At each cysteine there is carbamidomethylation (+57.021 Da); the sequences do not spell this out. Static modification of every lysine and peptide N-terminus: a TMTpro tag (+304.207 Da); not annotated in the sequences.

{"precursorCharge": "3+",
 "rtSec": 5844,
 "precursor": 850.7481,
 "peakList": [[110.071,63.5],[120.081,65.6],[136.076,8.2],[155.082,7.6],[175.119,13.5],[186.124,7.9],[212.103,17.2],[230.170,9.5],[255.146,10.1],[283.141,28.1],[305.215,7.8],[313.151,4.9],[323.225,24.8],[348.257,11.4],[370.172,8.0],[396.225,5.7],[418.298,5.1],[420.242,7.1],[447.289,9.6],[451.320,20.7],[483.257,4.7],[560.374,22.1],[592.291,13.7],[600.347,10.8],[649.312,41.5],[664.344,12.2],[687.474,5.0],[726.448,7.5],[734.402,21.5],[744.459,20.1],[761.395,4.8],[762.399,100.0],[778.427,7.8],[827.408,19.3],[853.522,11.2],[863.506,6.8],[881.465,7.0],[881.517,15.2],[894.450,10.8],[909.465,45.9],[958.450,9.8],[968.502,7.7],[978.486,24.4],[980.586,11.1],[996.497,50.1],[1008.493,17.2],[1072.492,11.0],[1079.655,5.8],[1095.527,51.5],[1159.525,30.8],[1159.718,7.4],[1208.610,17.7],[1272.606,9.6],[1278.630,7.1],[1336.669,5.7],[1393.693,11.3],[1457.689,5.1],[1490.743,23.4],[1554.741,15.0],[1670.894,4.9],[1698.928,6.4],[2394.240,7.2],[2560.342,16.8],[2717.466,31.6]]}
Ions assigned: 120.081 imm(F); 136.076 imm(Y); 155.082 internal PG; 175.119 y1+; 212.103 internal PGG; 283.141 internal PGGA; 305.215 intact tag; 396.225 internal PGGAI; 420.242 b1+; 483.257 internal PGGAIS; 592.291 b3+; 600.347 y6-CH4SO+; 649.312 b4+; 664.344 y6+; 734.402 a5+; 762.399 b5+; 827.408 y7+; 881.465 a6+; 894.450 y8-CH4SO+; 909.465 b6+; 958.450 y8+; 968.502 a7+; 978.486 b7-H2O+; 996.497 b7+; 1008.493 y9-CH4SO+; 1072.492 y9+; 1095.527 y10-CH4SO+; 1159.525 y10+; 1208.610 y11-CH4SO+; 1272.606 y11+; 1278.630 b11+; 1336.669 y13-CH4SO+; 1393.693 y14-CH4SO+; 1457.689 y14+; 1490.743 y15-CH4SO+; 1554.741 y15+
Likeliest peptide: DGDGIFSPGGAISNMYSIM[+15.9949]AAR
Posterior probability: 99%
Formula: C103[13C]7H173N27[15N]2O36S2; Mass error: +0.4 ppm; Matched intensity: 67%; Source protein: Glutamate decarboxylase 1 (Gad1, P18088); Residues: 242-263; Order not shown by the fragments: G2-D3, G9-A11, S17-A21

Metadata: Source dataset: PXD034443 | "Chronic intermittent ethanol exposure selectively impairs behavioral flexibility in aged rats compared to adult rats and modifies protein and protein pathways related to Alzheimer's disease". The analysed material came from Rattus norvegicus. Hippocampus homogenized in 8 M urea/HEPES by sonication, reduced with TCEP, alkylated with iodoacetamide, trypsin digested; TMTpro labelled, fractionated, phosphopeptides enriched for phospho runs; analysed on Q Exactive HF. Sample conditions: material: hippocampus; time: young adult (8 weeks old at start); tmt mix: ethanol gavage and water gavage rats; fraction: 4. Protease: trypsin. Source instrument: Q Exactive HF.